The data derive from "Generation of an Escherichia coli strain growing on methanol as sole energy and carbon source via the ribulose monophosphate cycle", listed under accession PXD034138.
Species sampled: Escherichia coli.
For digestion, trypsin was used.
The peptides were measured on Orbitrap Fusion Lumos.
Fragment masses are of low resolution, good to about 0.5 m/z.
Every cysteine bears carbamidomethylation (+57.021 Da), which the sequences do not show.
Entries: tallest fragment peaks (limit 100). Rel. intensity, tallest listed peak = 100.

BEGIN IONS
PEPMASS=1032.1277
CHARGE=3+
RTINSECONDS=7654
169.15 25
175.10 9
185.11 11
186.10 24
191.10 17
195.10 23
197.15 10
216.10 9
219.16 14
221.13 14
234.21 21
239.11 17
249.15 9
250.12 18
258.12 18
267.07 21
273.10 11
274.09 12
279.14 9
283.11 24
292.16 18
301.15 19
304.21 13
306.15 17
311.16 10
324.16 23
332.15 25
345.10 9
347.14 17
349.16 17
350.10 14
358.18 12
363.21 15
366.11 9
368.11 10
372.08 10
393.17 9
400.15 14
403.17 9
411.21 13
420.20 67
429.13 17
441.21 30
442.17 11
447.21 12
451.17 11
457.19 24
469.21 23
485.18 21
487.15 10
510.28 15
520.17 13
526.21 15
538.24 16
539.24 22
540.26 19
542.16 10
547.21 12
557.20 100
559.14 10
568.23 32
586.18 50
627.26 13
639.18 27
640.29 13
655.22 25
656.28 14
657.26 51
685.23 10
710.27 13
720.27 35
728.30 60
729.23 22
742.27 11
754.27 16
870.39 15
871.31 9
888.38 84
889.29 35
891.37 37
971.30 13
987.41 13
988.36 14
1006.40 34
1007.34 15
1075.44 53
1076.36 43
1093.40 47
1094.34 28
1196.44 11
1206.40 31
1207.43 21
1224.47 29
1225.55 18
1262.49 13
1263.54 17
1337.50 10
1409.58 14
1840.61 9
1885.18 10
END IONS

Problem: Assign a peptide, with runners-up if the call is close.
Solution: AFEHTAAYDSMIANYFGSMVPAYHGESK (prob. 99%)

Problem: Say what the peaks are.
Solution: 191.10 = a2, 216.10 = y2-H2O, 219.16 = b2, 234.21 = y2 or b4-H2O 2+, 279.14 = y5 2+, 345.10 = y3-H2O, 363.21 = y3, 403.17 = y4-NH3, 420.20 = y4, 457.19 = a4, 485.18 = b4, 539.24 = y5-H2O, 547.21 = b10 2+, 557.20 = y5, 568.23 = b5-H2O, 586.18 = b5, 639.18 = b6-H2O, 640.29 = b6-H2O M+1, 657.26 = b6, 710.27 = b7-H2O, 720.27 = y6, 728.30 = b7, 729.23 = b7 M+1, 870.39 = y8-H2O or y16-H2O 2+, 888.38 = y8, 889.29 = y8 M+1, 891.37 = b8, 987.41 = y9, 988.36 = b9-H2O, 1006.40 = b9, 1007.34 = b9 M+1, 1075.44 = b10-H2O, 1076.36 = b10-H2O M+1, 1093.40 = b10, 1094.34 = b10 M+1, 1196.44 = a11, 1206.40 = b11-H2O, 1207.43 = b11-H2O M+1, 1224.47 = b11, 1225.55 = b11 M+1, 1262.49 = y12, 1337.50 = b12, 1409.58 = y13

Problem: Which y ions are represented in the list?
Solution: y3, y4, y5, y6, y8, y9, y12 and y13.

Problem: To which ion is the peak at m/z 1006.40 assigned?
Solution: Identity of m/z 1006.40: b9 - the first 9 residues (AFEHTAAYD), charge 1+.

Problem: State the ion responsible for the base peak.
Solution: The m/z 557.20 peak is y5, meaning the last 5 residues (HGESK), charge 1+.

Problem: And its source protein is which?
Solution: Bifunctional purine biosynthesis protein PurH (purH, Q8X611), residues 179 to 206.